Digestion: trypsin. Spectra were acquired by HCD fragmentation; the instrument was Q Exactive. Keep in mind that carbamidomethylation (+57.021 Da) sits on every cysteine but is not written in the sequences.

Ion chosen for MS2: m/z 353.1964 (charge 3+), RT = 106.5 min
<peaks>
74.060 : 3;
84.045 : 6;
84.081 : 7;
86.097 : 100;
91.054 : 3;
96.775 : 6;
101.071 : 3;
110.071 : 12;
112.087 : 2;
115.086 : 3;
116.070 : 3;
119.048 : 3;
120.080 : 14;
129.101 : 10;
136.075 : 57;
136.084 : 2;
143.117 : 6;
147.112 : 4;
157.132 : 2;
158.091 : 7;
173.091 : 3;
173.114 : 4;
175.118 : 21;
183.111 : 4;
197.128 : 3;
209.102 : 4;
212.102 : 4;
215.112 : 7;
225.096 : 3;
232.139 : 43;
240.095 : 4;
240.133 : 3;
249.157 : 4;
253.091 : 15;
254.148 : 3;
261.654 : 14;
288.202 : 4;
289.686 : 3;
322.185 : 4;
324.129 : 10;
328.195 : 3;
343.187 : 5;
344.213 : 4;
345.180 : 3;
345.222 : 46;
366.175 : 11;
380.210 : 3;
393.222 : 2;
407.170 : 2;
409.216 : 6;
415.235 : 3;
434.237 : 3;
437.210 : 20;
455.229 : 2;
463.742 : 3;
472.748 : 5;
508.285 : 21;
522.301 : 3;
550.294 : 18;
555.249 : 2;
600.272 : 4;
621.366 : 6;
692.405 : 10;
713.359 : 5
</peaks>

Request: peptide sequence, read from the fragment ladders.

Charge 3+ and m/z 353.1964 put the neutral mass of the precursor at 1056.567 Da.

y series, read from the C-terminus, starting from water plus a proton (19.018):
y1 175.118: +156.100 = R
y2 232.139: +57.021 = G
y3 345.222: +113.083 = L/I
y4 508.285: +163.063 = Y
y5 621.366: +113.081 = L/I
y6 692.405: +71.039 = A
Spacing between the final y ion and MH+: 365.17 = an unresolved gap

b ladder (N-terminus first), start = proton (1.007):
b? 366.175: +365.168 = an unresolved gap
b? 437.210: +71.035 = A
b? 550.294: +113.084 = L/I
b? 713.359: +163.065 = Y
Mass difference, last b ion to MH+ minus H2O: 326.21 = an unresolved gap

These steps get as far as [gap 365.168]ALYLGR, leaving the gaps open. Read L as L or I.

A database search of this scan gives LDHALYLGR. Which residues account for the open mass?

- LDH: calculated 365.170, observed 365.168
Its calculated mass is 1056.572 Da, and the precursor gives 1056.567.

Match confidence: 99%
Ion assignments:
86.097  imm(L/I)
136.075  imm(Y)
345.222  y(3)
232.139  y(2)
175.118  y(1)
508.285  y(4)
437.210  b(4)
550.294  b(5)
253.091  internal DH
110.071  imm(H)
366.175  b(3)
324.129  internal DHA
692.405  y(6)
158.091  y(1)-NH3
215.112  y(2)-NH3
621.366  y(5)
409.216  a(4)
713.359  b(6)
472.748  y(8)^2+
209.102  internal HA
322.185  internal HAL
173.114  y(3)^2+
463.742  y(8)-H2O^2+
225.096  internal DH-CO
328.195  y(3)-NH3
522.301  a(5)
415.235  y(7)^2+
112.087  imm(R-NH3)